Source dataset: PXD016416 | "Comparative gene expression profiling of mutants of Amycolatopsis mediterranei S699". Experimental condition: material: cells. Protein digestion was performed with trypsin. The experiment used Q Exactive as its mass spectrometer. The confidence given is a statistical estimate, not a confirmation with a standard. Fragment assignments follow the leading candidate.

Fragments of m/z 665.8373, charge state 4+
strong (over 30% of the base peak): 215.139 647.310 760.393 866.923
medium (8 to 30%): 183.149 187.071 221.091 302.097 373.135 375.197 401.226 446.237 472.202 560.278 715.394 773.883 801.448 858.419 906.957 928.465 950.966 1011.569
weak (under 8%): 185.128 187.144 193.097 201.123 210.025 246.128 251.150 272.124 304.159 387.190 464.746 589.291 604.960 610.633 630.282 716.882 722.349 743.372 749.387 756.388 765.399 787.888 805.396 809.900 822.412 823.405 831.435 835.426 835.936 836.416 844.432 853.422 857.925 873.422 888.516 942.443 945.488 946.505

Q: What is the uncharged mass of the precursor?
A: Subtract 1.00728 from the m/z and multiply the result by 4: 2659.320 Da.

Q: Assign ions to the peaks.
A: 304.159 is y(2) +ER, 375.197 is y(3) +A, 446.237 is y(4) +A, 560.278 is y(5) +N, 647.310 is y(6) +S, 760.393 is y(7) +I, 831.435 is y(8) +A, 464.746 is y(9)^2 +P, 187.071 is b(2) +DA, 302.097 is b(3) +D, 373.135 is b(4) +A, 472.202 is b(5) +V, 722.349 is b(7) +IH, 835.426 is b(8) +L, 809.900 is b(15)^2, 866.923 is b(16)^2 +N, 610.633 is b(17)^3 +P, 950.966 is b(18)^2 +A, 630.282 is y(6)-17, 743.372 is y(7)-17, 857.925 is b(16)-18^2, 185.128 is internal LA, 201.123 is internal IS, 251.150 is internal IH, 272.124 is internal AAE

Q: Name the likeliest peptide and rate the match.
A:
- DADAVIHLANKHDFANPAISNAAER: 0.99

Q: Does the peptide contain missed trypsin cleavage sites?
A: 1, on the C-terminal side of K11.

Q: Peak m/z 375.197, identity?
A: The ion y(3) accounts for m/z 375.197: the last 3 residues (AER), charge 1+.